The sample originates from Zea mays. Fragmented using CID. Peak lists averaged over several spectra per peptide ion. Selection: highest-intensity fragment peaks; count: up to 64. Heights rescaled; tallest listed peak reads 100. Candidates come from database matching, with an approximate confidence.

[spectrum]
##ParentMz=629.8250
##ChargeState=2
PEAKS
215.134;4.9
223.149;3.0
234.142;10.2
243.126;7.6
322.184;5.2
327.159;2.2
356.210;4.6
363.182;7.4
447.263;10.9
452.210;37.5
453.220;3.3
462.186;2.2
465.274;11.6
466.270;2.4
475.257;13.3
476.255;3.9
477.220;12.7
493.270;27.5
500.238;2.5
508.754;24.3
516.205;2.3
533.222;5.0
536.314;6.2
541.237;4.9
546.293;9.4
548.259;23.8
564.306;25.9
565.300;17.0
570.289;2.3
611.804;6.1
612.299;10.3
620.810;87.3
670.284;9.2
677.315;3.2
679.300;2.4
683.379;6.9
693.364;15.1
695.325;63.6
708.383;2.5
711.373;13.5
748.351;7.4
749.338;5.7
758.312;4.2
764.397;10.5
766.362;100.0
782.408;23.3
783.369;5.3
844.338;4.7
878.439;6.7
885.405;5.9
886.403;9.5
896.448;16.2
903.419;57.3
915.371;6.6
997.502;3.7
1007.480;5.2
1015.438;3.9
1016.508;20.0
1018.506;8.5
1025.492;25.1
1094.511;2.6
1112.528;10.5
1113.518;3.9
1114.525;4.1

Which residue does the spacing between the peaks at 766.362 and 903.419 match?
The observed gap, 137.057, agrees with the residue mass of histidine (H), 137.059.

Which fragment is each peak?
215.134 a2, 234.142 y2, 322.184 internal LHA, 356.210 b3, 363.182 y3, 452.210 y8(2+), 462.186 internal FANE, 465.274 a4, 466.270 a4 M+1, 475.257 b4-H2O, 476.255 b4-H2O M+1, 477.220 y4, 493.270 b4, 500.238 y9-NH3(2+), 508.754 y9(2+), 536.314 a5, 546.293 b5-H2O, 548.259 y5, 564.306 b5, 565.300 y10(2+), 620.810 precursor-H2O(2+), 677.315 y6-H2O, 683.379 a6, 693.364 b6-H2O, 695.325 y6, 711.373 b6, 748.351 y7-H2O, 749.338 y7-NH3, 764.397 b7-H2O, 766.362 y7, 782.408 b7, 878.439 b8-H2O, 885.405 y8-H2O, 896.448 b8, 903.419 y8, 997.502 a9, 1007.480 b9-H2O, 1016.508 y9, 1025.492 b9, 1094.511 b10-H2O, 1112.528 b10, 1113.518 b10 M+1, 1114.525 b10 M+2

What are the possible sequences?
{"ELLHAFANESK": "99%"}